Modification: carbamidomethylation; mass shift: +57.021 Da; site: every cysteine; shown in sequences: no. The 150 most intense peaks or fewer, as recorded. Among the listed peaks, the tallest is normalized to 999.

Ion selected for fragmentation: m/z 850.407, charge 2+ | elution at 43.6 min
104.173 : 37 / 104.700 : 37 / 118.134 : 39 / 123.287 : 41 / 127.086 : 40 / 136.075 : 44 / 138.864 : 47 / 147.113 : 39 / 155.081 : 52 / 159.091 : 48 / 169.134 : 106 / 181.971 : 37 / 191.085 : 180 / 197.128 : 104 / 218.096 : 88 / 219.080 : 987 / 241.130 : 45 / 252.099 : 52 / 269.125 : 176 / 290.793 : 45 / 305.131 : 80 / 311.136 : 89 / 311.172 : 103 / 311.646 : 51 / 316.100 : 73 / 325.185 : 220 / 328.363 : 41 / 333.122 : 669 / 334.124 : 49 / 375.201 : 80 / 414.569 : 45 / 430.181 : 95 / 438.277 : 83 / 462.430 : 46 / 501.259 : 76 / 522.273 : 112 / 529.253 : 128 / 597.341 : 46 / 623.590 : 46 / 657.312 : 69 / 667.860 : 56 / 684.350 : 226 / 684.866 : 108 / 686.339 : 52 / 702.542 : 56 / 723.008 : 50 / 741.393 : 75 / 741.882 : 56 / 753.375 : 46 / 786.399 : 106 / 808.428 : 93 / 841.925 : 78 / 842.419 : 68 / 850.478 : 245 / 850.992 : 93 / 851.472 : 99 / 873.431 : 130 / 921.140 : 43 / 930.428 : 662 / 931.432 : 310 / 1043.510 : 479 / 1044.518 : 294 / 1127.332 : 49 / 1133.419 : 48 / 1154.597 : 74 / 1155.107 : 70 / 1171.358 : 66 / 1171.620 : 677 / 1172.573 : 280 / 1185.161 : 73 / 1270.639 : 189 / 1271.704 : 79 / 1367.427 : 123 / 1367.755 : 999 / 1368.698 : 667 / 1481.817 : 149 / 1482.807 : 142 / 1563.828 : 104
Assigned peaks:
375.201 → y3 +REA
522.273 → y4 +F
930.428 → y8
1043.510 → y9 +L
1270.639 → y11 +VQ
684.350 → y12 2+ +P
219.080 → b2 +M[+15.9949]A
333.122 → b3 +N
430.181 → b4 +P
529.253 → b5 +V
657.312 → b6 +Q
155.081 → b2-CH4SO
269.125 → b3-CH4SO
316.100 → b3-NH3
753.375 → b7-NH3
191.085 → a2
305.131 → a3
169.134 → int. PV-CO
197.128 → int. PV
311.172 → int. NPV
325.185 → int. PVQ
136.075 → imm. Y
334.124 → b3 isotope
931.432 → y8 isotope
1044.518 → y9 isotope
Proposed sequence: M[+15.9949]ANPVQLGSTYFREA
Chance of being right: 99%
Mods: oxidation on M1 | Bonds covered: 8 of 14 | Protein match: C-type lectin domain family 12 member A (CLEC12A, Q5QGZ9)

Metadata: Sample source (organism): Homo sapiens. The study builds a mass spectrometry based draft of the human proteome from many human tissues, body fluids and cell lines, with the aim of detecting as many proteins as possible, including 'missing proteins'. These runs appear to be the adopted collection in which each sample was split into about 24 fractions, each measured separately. Fragmentation type: HCD.